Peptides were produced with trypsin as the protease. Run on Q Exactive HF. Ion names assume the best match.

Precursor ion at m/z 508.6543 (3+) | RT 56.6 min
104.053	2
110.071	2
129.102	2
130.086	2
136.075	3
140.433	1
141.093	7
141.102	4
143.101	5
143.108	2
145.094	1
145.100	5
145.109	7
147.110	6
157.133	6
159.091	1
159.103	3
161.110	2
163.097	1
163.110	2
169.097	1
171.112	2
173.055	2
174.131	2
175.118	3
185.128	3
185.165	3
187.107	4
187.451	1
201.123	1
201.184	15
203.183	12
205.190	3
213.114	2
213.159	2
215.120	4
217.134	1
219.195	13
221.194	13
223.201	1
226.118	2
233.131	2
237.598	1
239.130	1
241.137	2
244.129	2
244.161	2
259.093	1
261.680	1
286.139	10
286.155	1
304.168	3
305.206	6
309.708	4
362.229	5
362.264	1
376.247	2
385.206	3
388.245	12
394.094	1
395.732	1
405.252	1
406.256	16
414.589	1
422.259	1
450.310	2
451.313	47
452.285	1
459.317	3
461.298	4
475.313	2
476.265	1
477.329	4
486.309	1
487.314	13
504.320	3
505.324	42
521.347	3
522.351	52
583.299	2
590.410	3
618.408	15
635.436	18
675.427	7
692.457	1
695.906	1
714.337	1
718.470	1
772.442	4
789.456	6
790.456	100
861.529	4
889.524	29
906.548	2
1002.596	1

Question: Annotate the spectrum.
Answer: 157.13: int. LA-CO, 171.11: int. LG, 173.06: int. GD, 185.13: int. LA, 185.17: int. VL-CO, 213.16: int. VL, 261.68: y2^2, 286.14: int. LGD, 309.71: y3-NH3^2, 385.21: int. VLGD, 406.26: b1, 451.31: y1, 477.33: a2, 487.31: b2-H2O, 505.32: b2, 522.35: y2, 590.41: a3, 618.41: b3, 635.44: y3, 675.43: b4, 772.44: b5-H2O, 790.46: b5, 861.53: a6, 889.52: b6, 906.55: y6, 1002.60: b7

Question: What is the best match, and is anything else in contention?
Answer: (+304.21)-TVLGDVLAK(+304.21) - 0.90

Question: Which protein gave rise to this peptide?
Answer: Oxygen-evolving enhancer protein 3, chloroplastic (CAMPLR22A2D_LOCUS2058, A0A9R1JFA6), residues 204 to 212 (not unique: other genes encoding it, 2).